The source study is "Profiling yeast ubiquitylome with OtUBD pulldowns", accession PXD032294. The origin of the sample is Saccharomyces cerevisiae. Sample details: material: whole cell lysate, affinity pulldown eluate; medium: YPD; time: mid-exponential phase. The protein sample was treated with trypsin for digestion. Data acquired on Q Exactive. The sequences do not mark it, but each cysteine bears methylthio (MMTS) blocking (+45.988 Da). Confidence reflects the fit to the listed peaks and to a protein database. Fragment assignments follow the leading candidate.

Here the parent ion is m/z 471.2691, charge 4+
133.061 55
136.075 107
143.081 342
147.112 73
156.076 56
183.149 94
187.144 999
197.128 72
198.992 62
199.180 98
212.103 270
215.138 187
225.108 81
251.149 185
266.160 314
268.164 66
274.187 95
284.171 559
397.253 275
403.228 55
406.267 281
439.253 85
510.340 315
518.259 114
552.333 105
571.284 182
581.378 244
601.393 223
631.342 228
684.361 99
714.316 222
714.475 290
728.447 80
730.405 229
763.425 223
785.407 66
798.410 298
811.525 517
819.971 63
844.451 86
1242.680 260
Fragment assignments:
147.112  y1+ +K
284.171  y2+ +H
397.253  y3+ +I
510.340  y4+ +L
581.378  y5+ +A
728.447  y6+ +F
763.425  y13++
819.971  y14++ +L
143.081  b2+ +AA
266.160  y2-H2O+
Candidates, best first:
* AATLADRLDLNFALIHK 99%
Mods: none
Formula: C85H140N24O24
Precursor mass error: +0.0 ppm
Explained intensity: 30%
Bond coverage: 9 of 16
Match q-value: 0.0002
Taxon: Saccharomyces cerevisiae
Measured neutral mass: 1881.047 Da
Stretches of unproven order: A5-N11